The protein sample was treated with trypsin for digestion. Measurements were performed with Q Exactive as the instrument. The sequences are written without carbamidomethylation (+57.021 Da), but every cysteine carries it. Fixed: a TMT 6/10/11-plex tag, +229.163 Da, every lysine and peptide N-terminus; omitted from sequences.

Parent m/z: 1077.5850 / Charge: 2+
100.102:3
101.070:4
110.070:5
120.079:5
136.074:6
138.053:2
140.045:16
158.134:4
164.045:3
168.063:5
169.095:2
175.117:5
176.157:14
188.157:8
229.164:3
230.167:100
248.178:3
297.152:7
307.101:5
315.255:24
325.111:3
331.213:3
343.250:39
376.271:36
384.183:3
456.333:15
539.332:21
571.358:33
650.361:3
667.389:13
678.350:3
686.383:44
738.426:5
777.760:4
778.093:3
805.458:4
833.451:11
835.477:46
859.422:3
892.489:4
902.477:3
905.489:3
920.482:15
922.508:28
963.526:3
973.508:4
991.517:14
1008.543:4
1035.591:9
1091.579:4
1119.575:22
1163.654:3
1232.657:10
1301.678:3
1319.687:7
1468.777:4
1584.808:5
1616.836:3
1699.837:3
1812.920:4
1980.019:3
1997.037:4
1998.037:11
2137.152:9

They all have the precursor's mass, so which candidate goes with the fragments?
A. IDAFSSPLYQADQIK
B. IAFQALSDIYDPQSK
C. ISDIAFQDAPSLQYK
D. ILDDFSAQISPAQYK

It is D, ILDDFSAQISPAQYK. b and y ions matched to peaks: 2 for A, 2 for B, 7 for C and 19 for D.

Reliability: 99%
Explained peaks: imm(Q) at 101.070, imm(F) at 120.079, imm(Y) at 136.074, internal PA at 169.095, tag ion at 230.167, internal PAQ at 297.152, a1 at 315.255, b1 at 343.250, y1 at 376.271, internal SPAQ at 384.183, b2 at 456.333, y2 at 539.332, b3 at 571.358, y3-NH3 at 650.361, y3 at 667.389, b4 at 686.383, y4 at 738.426, a5 at 805.458, b5 at 833.451, y5 at 835.477, a6 at 892.489, b6-H2O at 902.477, y6-NH3 at 905.489, b6 at 920.482, y6 at 922.508, a7 at 963.526, b7-H2O at 973.508, b7 at 991.517, y7 at 1035.591, a8 at 1091.579, b8 at 1119.575, y8 at 1163.654, b9 at 1232.657, b10-H2O at 1301.678, b10 at 1319.687, y11 at 1468.777